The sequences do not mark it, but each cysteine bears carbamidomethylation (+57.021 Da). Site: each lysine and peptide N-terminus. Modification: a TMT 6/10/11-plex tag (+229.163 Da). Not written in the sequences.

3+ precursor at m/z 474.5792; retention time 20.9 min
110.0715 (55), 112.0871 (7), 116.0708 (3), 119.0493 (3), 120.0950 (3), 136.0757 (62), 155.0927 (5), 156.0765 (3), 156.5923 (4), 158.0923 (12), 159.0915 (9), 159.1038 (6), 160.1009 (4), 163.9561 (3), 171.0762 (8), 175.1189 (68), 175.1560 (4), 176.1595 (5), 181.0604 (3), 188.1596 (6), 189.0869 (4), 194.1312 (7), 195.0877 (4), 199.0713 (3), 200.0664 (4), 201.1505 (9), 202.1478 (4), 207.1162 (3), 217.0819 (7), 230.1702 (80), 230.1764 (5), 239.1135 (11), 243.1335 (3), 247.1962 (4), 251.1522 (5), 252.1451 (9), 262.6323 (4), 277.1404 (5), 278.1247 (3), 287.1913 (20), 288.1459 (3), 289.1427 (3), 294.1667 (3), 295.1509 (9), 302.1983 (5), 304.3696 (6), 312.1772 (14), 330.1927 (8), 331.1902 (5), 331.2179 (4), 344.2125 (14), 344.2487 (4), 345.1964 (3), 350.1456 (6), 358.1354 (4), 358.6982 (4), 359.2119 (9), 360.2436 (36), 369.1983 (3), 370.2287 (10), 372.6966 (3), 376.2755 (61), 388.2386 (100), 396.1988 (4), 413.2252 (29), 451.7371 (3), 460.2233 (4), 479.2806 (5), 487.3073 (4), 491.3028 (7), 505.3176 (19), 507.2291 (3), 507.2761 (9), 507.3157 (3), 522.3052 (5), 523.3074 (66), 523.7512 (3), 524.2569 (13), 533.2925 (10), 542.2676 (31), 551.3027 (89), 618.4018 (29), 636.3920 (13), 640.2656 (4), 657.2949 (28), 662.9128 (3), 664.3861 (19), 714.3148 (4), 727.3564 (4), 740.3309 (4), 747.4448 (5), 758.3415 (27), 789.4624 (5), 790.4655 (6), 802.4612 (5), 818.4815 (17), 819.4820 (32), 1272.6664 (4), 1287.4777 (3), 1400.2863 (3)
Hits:
1) GTYLTDETHR (0.99)
Error: +0.6 ppm; Matched intensity: 65%; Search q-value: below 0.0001; From protein: Membrane cofactor protein (CD46, P15529); Residues: 376-385; Organism: Homo sapiens; Observed mass: 1420.716 Da; Order not fixed by the main ion series: none
Matched peaks:
- 110.0715: Imm-H
- 112.0871: Imm-R-NH3
- 136.0757: Imm-Y
- 156.5923: y2 2+
- 158.0923: y1-NH3
- 175.1189: y1
- 189.0869: internal TD-CO
- 199.0713: internal TD-H2O
- 207.1162: y3 2+
- 217.0819: internal TD
- 230.1702: cleaved tag
- 239.1135: internal TH
- 262.6323: y4-H2O 2+
- 287.1913: b1
- 294.1667: y2-H2O
- 295.1509: y2-NH3
- 312.1772: y2
- 360.2436: a2
- 370.2287: b2-H2O
- 388.2386: b2
- 396.1988: y3-NH3
- 413.2252: y3
- 523.3074: a3
- 524.2569: y4-H2O
- 533.2925: b3-H2O
- 542.2676: y4
- 551.3027: b3
- 636.3920: a4
- 640.2656: y5-NH3
- 657.2949: y5
- 664.3861: b4
- 740.3309: y6-H2O
- 758.3415: y6

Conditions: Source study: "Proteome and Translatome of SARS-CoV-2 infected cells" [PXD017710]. This sample is of Homo sapiens origin. Conditions of this sample: run type: fraction series; material: cells; fraction: 2. Digest: trypsin. Recorded with HCD fragmentation (instrument: Q Exactive HF).